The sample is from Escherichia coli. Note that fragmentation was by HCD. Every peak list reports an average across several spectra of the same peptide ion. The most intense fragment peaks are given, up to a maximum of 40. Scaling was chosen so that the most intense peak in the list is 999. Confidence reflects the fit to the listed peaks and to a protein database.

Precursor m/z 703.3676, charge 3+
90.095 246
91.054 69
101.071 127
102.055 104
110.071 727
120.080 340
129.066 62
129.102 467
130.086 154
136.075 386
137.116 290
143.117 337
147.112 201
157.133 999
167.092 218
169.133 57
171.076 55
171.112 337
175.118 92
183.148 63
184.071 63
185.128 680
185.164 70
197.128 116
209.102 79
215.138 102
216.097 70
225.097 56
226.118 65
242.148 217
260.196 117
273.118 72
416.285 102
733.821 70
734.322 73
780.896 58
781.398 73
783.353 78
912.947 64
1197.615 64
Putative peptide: AIVGSGAFAHSSGIH[+57.0215]QDGVLK
Assignment confidence: moderate
Alternative assignments: AIVGSGAFAHSSGIHQD[+57.0215]GVLK - very weak; AIVGSGAFAH[+57.0215]SSGIHQDGVLK - very weak
The doubt is over which residue is modified.
Protein's organism: Escherichia coli
Annotation for the leading candidate: 147.112: y(1), 260.196: y(2), 416.285: y(4), 1197.615: y(11), 912.947: y(18)^2+, 185.128: b(2), 129.102: y(1)-H2O, 130.086: y(1)-NH3, 157.133: a(2), 129.066: internal GA, 143.117: internal GI-CO, 171.112: internal GI, 209.102: internal AH, 216.097: internal SGA, 225.097: internal HS, 273.118: internal GSGA, 101.071: imm(Q), 110.071: imm(H), 120.080: imm(F)